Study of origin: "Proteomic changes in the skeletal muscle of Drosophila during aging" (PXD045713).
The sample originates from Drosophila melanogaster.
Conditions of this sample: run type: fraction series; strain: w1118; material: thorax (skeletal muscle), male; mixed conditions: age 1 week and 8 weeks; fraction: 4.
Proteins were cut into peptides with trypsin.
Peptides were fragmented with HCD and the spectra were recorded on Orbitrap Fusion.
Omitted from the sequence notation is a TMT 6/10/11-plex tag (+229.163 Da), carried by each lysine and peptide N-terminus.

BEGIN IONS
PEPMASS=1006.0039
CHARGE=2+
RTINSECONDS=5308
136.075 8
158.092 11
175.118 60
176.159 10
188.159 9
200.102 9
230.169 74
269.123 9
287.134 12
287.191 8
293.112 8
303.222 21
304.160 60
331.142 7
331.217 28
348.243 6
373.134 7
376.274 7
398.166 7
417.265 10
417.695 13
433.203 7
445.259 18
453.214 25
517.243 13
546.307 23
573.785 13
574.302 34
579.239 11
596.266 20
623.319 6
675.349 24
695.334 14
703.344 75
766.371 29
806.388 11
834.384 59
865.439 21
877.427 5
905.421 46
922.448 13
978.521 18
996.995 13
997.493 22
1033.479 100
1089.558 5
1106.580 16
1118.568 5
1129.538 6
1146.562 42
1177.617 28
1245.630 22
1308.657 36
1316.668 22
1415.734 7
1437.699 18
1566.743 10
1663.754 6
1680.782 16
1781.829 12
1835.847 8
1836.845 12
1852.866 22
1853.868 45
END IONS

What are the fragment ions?
175.118 y1
304.160 y2
433.203 y3
596.266 y4
695.334 y5
766.371 y6
865.439 y7
978.521 y8
1106.580 y9
1177.617 y10
1308.657 y11
1437.699 y12
1566.743 y13
1680.782 y14
331.217 b1
445.259 b2
574.302 b3
703.344 b4
834.384 b5
905.421 b6
1033.479 b7
1146.562 b8
1245.630 b9
1316.668 b10
1415.734 b11
158.092 y1-NH3
287.134 y2-NH3
579.239 y4-NH3
1089.558 y9-NH3
1663.754 y14-NH3
1129.538 b8-NH3
303.222 a1
417.265 a2
546.307 a3
675.349 a4
806.388 a5
877.427 a6
1118.568 a8
996.995 prec-H2O++
997.493 prec-NH3++
200.102 int(AQ)
293.112 int(YE)
331.142 int(MAQ)
373.134 int(NEE)
136.075 Imm-Y
230.169 whole tag

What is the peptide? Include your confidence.
1. TNEEMAQIVAVYEER - 99%

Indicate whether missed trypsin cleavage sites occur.
Count: 0.

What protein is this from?
Annexin B10 (AnxB10, P22465), residues 118 to 132.

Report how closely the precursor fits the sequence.
Theoretical m/z = 1006.0038, thus error = +0.1 ppm.

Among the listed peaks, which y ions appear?
y1, y2, y3, y4, y5, y6, y7, y8, y9, y10, y11, y12, y13 and y14.